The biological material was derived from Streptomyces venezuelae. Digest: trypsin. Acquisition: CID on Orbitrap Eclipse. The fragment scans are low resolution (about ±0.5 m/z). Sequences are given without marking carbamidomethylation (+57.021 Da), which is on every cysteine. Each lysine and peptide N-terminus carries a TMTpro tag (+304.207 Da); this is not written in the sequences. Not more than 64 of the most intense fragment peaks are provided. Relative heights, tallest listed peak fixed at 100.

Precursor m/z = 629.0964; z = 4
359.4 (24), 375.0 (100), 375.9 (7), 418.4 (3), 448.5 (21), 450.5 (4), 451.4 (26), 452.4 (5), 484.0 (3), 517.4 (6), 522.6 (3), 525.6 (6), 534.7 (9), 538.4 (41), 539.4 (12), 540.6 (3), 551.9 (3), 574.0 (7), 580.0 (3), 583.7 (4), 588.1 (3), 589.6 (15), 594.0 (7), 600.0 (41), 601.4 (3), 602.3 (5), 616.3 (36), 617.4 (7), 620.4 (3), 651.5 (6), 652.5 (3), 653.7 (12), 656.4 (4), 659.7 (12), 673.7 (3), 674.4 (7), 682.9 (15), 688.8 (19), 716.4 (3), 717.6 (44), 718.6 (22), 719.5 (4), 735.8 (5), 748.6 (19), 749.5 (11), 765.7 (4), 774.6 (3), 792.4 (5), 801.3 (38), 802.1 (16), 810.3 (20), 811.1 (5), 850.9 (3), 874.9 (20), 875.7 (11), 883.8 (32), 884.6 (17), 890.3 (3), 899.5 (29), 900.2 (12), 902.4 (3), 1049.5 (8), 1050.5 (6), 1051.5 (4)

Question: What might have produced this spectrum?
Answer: {"IVVTPDDGTDETAFPISK": "98%"}

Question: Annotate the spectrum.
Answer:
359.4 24 b4++
375.0 100 y4++
375.9 7 ?
418.4 3 b1
448.5 21 y5++
450.5 4 ?
451.4 26 y1
452.4 5 y1 M+1
484.0 3 ?
517.4 6 b2
522.6 3 ?
525.6 6 ?
534.7 9 ?
538.4 41 y2
539.4 12 y2 M+1
540.6 3 ?
551.9 3 ?
574.0 7 ?
580.0 3 ?
583.7 4 ?
588.1 3 ?
589.6 15 ?
594.0 7 ?
600.0 41 ?
601.4 3 ?
602.3 5 ?
616.3 36 ?
617.4 7 ?
620.4 3 ?
651.5 6 y3
652.5 3 y3 M+1
653.7 12 ?
656.4 4 y9++
659.7 12 b10++
673.7 3 ?
674.4 7 ?
682.9 15 ?
688.8 19 ?
716.4 3 ?
717.6 44 b4
718.6 22 b4 M+1
719.5 4 ?
735.8 5 ?
748.6 19 y4
749.5 11 y4 M+1
765.7 4 ?
774.6 3 b12++
792.4 5 ?
801.3 38 b13-H2O++
802.1 16 ?
810.3 20 b13++
811.1 5 ?
850.9 3 ?
874.9 20 ?
875.7 11 ?
883.8 32 b14++
884.6 17 ?
890.3 3 ?
899.5 29 ?
900.2 12 ?
902.4 3 ?
1049.5 8 ?
1050.5 6 ?
1051.5 4 ?